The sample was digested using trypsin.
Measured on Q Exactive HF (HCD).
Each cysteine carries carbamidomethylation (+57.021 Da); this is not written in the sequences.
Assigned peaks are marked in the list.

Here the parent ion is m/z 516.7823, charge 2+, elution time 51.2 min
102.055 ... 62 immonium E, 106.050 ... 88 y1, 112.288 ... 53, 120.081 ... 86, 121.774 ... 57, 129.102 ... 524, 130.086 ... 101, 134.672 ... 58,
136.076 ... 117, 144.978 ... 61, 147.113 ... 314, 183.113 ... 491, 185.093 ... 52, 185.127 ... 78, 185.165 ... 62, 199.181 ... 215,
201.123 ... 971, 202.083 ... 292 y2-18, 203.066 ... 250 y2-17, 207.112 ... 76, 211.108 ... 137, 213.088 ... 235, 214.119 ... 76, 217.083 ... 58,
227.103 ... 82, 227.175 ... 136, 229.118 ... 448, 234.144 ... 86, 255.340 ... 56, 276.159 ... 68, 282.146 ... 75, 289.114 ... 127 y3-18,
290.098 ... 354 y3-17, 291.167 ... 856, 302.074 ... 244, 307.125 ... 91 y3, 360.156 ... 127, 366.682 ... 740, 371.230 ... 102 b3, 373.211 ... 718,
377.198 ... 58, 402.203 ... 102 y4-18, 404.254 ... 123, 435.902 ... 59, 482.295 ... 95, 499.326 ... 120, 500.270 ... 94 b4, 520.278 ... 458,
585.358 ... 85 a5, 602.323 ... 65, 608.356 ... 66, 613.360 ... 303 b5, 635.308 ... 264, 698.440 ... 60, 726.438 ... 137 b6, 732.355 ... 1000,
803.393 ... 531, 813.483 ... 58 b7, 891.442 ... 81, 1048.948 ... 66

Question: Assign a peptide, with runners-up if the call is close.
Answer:
1. KIEEIISNS: firm
Probably mixed in: EVAPDFPEK [z=2] - y1 147.113, b2 229.118, y3 373.211, y4 520.278, y5 635.308, y6 732.355, y7 803.393